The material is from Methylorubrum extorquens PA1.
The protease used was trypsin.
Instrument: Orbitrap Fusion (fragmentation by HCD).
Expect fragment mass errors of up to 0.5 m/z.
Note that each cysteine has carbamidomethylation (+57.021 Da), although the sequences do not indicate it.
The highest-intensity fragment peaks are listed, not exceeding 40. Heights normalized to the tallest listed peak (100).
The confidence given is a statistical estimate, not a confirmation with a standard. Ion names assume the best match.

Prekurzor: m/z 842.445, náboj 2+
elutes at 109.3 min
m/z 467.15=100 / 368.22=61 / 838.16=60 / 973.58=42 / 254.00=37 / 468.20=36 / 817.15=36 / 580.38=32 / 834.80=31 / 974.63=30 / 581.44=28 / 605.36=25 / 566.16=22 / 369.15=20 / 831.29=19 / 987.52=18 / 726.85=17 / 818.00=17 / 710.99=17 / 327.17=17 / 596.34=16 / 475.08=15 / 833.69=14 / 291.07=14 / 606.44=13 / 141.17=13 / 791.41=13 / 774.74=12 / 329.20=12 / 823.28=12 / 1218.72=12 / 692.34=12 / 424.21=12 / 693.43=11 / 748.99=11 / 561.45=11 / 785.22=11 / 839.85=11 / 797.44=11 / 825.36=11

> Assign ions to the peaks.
[(605.36, "y(5)"), (692.34, "y(6) +S"), (973.58, "y(9) +PAL"), (141.17, "b(1) +(+43.01)-P"), (254.00, "b(2) +I"), (368.22, "b(3) +N"), (467.15, "b(4) +V"), (580.38, "b(5) +L"), (791.41, "b(7)-NH3"), (833.69, "parent-H2O^2"), (369.15, "b(3) isotope"), (468.20, "b(4) isotope"), (606.44, "y(5) isotope"), (974.63, "y(9) isotope")]

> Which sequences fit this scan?
(+43.01)-PINVLMPALSPTMEK 0.85 / anything else 0.15

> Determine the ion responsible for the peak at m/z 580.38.
m/z 580.38 is due to b(5), that is, the first 5 residues (PINVL), charge 1+.

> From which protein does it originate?
Acetyltransferase component of pyruvate dehydrogenase complex (pdhC, Q8KTE7), residues 2 to 16; it is shared, with other genes numbering 2.